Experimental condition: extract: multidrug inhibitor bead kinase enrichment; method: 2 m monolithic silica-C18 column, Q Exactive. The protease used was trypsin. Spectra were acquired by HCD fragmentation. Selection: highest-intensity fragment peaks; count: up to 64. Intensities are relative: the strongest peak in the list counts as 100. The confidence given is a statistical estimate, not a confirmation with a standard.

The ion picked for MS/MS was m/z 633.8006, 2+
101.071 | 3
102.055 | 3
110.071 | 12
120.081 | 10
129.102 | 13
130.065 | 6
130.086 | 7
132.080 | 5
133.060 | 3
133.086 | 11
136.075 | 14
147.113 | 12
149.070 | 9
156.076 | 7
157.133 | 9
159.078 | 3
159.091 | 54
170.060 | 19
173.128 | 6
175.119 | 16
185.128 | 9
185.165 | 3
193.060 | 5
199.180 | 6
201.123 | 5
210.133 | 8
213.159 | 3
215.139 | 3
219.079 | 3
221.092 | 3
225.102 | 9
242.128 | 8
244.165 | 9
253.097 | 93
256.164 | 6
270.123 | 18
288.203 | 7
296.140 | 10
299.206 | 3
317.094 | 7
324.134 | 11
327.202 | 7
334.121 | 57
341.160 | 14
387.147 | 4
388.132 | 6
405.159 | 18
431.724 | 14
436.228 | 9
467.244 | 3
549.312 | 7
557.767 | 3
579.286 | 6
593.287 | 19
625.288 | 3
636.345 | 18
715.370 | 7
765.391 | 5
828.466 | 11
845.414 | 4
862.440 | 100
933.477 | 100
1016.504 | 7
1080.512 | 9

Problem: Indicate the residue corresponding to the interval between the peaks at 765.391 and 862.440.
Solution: Taking the difference yields 97.049, in agreement with proline (P), residue mass 97.053.

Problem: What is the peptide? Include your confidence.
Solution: WM(ox)APESINFR
Assignment confidence: secure

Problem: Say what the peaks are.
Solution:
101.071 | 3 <unassigned>
102.055 | 3 <imm(E)>
110.071 | 12 <unassigned>
120.081 | 10 <imm(F)>
129.102 | 13 <unassigned>
130.065 | 6 <unassigned>
130.086 | 7 <unassigned>
132.080 | 5 <unassigned>
133.060 | 3 <unassigned>
133.086 | 11 <unassigned>
136.075 | 14 <unassigned>
147.113 | 12 <unassigned>
149.070 | 9 <unassigned>
156.076 | 7 <unassigned>
157.133 | 9 <unassigned>
159.078 | 3 <unassigned>
159.091 | 54 <imm(W)>
170.060 | 19 <unassigned>
173.128 | 6 <internal SI-CO>
175.119 | 16 <y1>
185.128 | 9 <unassigned>
185.165 | 3 <unassigned>
193.060 | 5 <unassigned>
199.180 | 6 <unassigned>
201.123 | 5 <internal SI>
210.133 | 8 <unassigned>
213.159 | 3 <unassigned>
215.139 | 3 <unassigned>
219.079 | 3 <internal M(ox)A>
221.092 | 3 <unassigned>
225.102 | 9 <unassigned>
242.128 | 8 <unassigned>
244.165 | 9 <unassigned>
253.097 | 93 <unassigned>
256.164 | 6 <unassigned>
270.123 | 18 <b2-CH4SO>
288.203 | 7 <unassigned>
296.140 | 10 <unassigned>
299.206 | 3 <unassigned>
317.094 | 7 <unassigned>
324.134 | 11 <unassigned>
327.202 | 7 <unassigned>
334.121 | 57 <b2>
341.160 | 14 <b3-CH4SO>
387.147 | 4 <b3-H2O>
388.132 | 6 <unassigned>
405.159 | 18 <b3>
431.724 | 14 <y7^2>
436.228 | 9 <y3>
467.244 | 3 <y8^2>
549.312 | 7 <y4>
557.767 | 3 <unassigned>
579.286 | 6 <unassigned>
593.287 | 19 <unassigned>
625.288 | 3 <prec-NH3^2>
636.345 | 18 <y5>
715.370 | 7 <unassigned>
765.391 | 5 <y6>
828.466 | 11 <unassigned>
845.414 | 4 <y7-NH3>
862.440 | 100 <y7>
933.477 | 100 <y8>
1016.504 | 7 <unassigned>
1080.512 | 9 <y9>

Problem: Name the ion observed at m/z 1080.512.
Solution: Peak m/z 1080.512 -> y9: the last 9 residues (MAPESINFR), charge 1+.

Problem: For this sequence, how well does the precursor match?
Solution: The calculated m/z is 633.8004, so the error is +0.3 ppm.